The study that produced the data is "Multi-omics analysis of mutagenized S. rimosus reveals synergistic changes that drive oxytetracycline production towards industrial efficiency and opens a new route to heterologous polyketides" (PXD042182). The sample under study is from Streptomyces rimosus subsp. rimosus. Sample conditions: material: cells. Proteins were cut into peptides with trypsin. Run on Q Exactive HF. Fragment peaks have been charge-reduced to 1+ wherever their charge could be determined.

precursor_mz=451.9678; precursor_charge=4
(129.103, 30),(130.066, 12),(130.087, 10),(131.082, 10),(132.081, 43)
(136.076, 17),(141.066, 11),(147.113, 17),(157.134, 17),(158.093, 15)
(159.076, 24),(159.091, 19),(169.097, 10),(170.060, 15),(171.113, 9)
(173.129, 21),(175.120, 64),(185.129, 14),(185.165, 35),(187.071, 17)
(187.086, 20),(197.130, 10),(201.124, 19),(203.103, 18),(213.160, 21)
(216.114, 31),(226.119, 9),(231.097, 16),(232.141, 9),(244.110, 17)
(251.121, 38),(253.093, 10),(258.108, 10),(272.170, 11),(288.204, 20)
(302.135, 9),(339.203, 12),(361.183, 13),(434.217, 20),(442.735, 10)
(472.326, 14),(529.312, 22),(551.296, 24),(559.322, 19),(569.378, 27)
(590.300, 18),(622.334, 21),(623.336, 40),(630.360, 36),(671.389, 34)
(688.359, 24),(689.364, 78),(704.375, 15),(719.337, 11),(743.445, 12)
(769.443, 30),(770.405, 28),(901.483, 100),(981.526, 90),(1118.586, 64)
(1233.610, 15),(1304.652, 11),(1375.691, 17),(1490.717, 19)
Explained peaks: y8+ 981.53, y9+ 1118.59, y1+ 175.12, a2+ 216.11, y6+ 769.44, imm(W) 159.09, y13+ 1490.72, y12+ 1375.69, b2+ 244.11, y10+ 1233.61, y1-NH3+ 158.09, y2+ 272.17, y11+ 1304.65, internal ADA 258.11, y7++ 442.74
Shortlist:
1. GWADAADHPDLNNRPR - very strong, 98%
Mods: none
Formula: C76H113N27O25
Precursor mass error: +1.1 ppm
Share of listed intensity explained: 28%
Bonds covered: 11 of 15
Organism: Streptomyces rimosus
Measured neutral mass: 1803.842 Da